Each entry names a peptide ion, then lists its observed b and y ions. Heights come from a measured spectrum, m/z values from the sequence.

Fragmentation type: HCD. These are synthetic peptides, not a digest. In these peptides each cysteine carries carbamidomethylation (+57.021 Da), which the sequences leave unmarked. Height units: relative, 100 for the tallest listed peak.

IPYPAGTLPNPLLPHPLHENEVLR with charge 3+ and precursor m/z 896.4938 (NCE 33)
175.119:54 = y1
211.144:53 = b2
288.203:27 = y2
374.207:12 = b3
448.733:7 = y7++
471.260:7 = b4
542.297:15 = b5
553.801:15 = y9++
630.357:8 = y5
670.857:25 = y11++
700.366:9 = b7
759.400:16 = y6
813.451:10 = b8
832.468:43 = y14++
938.015:79 = y16++
994.557:12 = y17++
1024.546:34 = b10
1073.592:24 = y19++
1106.595:64 = y9
1109.111:12 = y20++
1157.637:56 = y21++
1239.169:12 = y22++
1340.707:100 = y11
1453.791:19 = y12
1663.928:11 = y14
1875.024:9 = y16

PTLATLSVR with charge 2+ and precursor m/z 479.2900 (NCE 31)
175.119:100 = y1
199.108:12 = b2
274.187:8 = y2
312.192:4 = b3
361.219:6 = y3
474.303:4 = y4
484.277:2 = b5
575.351:7 = y5
646.388:12 = y6
759.472:9 = y7
860.520:11 = y8

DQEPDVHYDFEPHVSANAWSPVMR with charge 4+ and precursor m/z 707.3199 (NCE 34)
175.119:58 = y1
244.093:81 = b2
251.644:23 = y4++
306.159:14 = y2
373.135:17 = b3
405.228:16 = y3
502.281:100 = y4
589.313:89 = y5
677.838:8 = y12++
726.364:22 = y13++
775.392:34 = y6
818.715:6 = y21+++
846.429:23 = y7
898.382:9 = b15++
921.933:6 = y16++
960.472:24 = y8
1026.440:9 = b18++
1031.509:27 = y9
1071.994:14 = y18++
1118.541:93 = y10
1217.609:38 = y11
1375.544:8 = b11
1451.721:7 = y13

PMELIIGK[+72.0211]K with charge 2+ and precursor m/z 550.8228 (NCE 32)
147.113:50 = y1
229.101:96 = b2
259.171:1 = y4++
315.713:3 = y5++
347.229:28 = y2
358.143:84 = b3
404.250:100 = y3
471.227:46 = b4
517.334:72 = y4
584.311:21 = b5
630.419:63 = y5
697.395:9 = b6
743.503:39 = y6
754.417:1 = b7
872.545:100 = y7
954.533:2 = b8
1003.586:80 = y8

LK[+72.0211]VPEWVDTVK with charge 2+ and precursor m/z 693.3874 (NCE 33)
147.113:4 = y1
246.181:1 = y2
314.207:100 = b2
347.229:5 = y3
413.276:19 = b3
462.256:12 = y4
487.253:9 = y8++
536.787:1 = y9++
561.324:7 = y5
639.371:1 = b5
747.404:13 = y6
825.451:1 = b6
876.446:5 = y7
973.499:99 = y8
1072.567:34 = y9
1272.683:1 = y10

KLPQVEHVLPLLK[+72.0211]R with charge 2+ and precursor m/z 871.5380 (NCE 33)
175.119:28 = y1
242.186:2 = b2
375.235:4 = y2
488.319:3 = y3
524.337:6 = y8++
566.366:3 = b5
638.393:6 = y10++
695.409:3 = b6
698.456:41 = y5
702.422:3 = y11++
750.948:100 = y12++
807.490:8 = y13++
811.540:45 = y6
910.608:26 = y7
931.536:3 = b8
1044.620:4 = b9
1047.667:44 = y8
1176.710:38 = y9
1275.778:26 = y10
1500.890:18 = y12

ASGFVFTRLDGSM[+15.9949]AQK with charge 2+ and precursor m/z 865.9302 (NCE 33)
147.113:100 = y1
159.076:17 = b2
216.098:17 = b3
275.171:16 = y2
363.166:16 = b4
462.235:16 = b5
866.452:98 = b8
1094.563:14 = b10
1368.694:20 = y12
1385.652:17 = b13

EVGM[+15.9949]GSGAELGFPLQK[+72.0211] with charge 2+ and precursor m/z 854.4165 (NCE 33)
229.118:19 = b2
761.419:100 = y6
874.503:95 = y7
1003.546:80 = y8
1218.636:47 = y11

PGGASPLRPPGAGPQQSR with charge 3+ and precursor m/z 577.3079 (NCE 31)
155.081:36 = b2
175.119:61 = y1
212.103:35 = b3
283.140:14 = b4
308.164:2 = y5++
368.709:3 = b8++
370.172:11 = b5
372.193:5 = y7++
390.210:3 = y3
400.704:2 = y8++
497.757:3 = y10++
518.268:7 = y4
529.791:3 = b12++
558.301:13 = b13++
575.807:1 = y11++
632.349:4 = y12++
672.342:3 = y6
680.876:45 = y13++
724.392:19 = y14++
734.886:1 = b16++
736.410:3 = b8
743.379:1 = y7
759.910:15 = y15++
778.402:1 = b17++
788.421:28 = y16++
816.932:100 = y17++
987.537:1 = b11
994.506:11 = y10

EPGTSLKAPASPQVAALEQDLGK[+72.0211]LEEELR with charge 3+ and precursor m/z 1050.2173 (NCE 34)
175.119:70 = y1
227.103:6 = b2
284.124:34 = b3
288.203:100 = y2
385.172:24 = b4
472.204:25 = b5
585.288:3 = b6
637.335:3 = y10++
988.531:36 = y7
1039.542:4 = b11

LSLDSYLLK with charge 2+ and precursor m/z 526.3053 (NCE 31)
147.113:26 = y1
201.123:4 = b2
260.197:35 = y2
312.192:1 = y5++
314.207:25 = b3
369.705:3 = y6++
429.234:4 = b4
516.266:2 = b5
679.330:2 = b6
738.403:100 = y6
792.414:6 = b7
851.487:30 = y7

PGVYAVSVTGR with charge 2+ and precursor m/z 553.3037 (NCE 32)
155.081:100 = b2
175.119:22 = y1
232.140:4 = y2
254.150:66 = b3
333.188:3 = y3
417.213:16 = b4
426.732:5 = y8++
432.257:10 = y4
476.267:1 = y9++
488.250:18 = b5
519.289:42 = y5
587.319:4 = b6
618.357:52 = y6
674.351:4 = b7
689.394:67 = y7
773.419:1 = b8
852.457:83 = y8
951.526:15 = y9
1008.547:38 = y10